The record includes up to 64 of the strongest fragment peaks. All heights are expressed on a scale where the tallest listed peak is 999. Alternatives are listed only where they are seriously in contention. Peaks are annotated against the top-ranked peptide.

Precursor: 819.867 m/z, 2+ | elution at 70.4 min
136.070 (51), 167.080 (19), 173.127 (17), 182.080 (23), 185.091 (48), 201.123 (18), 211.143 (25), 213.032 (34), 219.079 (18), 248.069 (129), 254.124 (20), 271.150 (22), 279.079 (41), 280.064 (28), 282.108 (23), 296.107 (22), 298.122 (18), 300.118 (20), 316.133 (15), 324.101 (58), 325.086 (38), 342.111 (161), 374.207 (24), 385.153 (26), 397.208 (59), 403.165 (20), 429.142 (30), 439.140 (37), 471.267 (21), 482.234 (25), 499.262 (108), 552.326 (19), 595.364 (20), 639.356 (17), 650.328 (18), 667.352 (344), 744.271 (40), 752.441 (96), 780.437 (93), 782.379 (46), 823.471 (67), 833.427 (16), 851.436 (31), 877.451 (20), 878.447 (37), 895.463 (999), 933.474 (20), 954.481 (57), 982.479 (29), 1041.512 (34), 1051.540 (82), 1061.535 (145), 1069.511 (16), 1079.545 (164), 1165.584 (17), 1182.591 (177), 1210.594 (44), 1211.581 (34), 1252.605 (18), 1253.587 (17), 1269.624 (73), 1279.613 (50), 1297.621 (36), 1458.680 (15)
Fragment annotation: 182.080 y1 +Y; 342.111 y2 +C[Carbamidomethyl]; 429.142 y3 +S; 744.271 y6 +PSM; 499.262 b4; 667.352 b6 +PA; 780.437 b7 +L; 895.463 b8 +D; 1079.545 b10 +PS; 1210.594 b11 +M; 1297.621 b12 +S; 324.101 y2-H2O; 482.234 b4-NH3; 650.328 b6-NH3; 877.451 b8-H2O; 1061.535 b10-H2O; 1279.613 b12-H2O; 201.123 a2; 471.267 a4; 639.356 a6; 752.441 a7; 1182.591 a11; 1269.624 a12; 167.080 PS-H2O internal; 185.091 PS internal; 219.079 SM internal; 248.069 SC[Carbamidomethyl] internal; 271.150 NR internal; 282.108 DPS-H2O internal; 298.122 PSM-H2O internal; 300.118 DPS internal; 316.133 PSM internal; 397.208 PALD internal; 403.165 PSMS internal
First choice: IDNRPALDPSMSC[Carbamidomethyl]Y (0.99)
Modifications: carbamidomethylation on C13
Elemental formula: C68H107N19O24S2
Theoretical neutral mass: 1637.7178 Da
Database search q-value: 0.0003
Termini: one end was not made by the enzyme
Residues the ladder does not order: I1-R4, P5-A6, P9-S10

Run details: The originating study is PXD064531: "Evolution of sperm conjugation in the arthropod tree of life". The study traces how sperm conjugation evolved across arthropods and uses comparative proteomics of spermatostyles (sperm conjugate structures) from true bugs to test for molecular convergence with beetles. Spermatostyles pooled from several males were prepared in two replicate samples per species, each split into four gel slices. Experimental condition: organism: Cuerna striata; material: spermatostyles (pooled from several males); extract: SDS-PAGE gel slice, in-gel tryptic digest; fraction: gel slice 4. Proteins were proteolysed with trypsin. Instrument for these spectra: Orbitrap Fusion Lumos.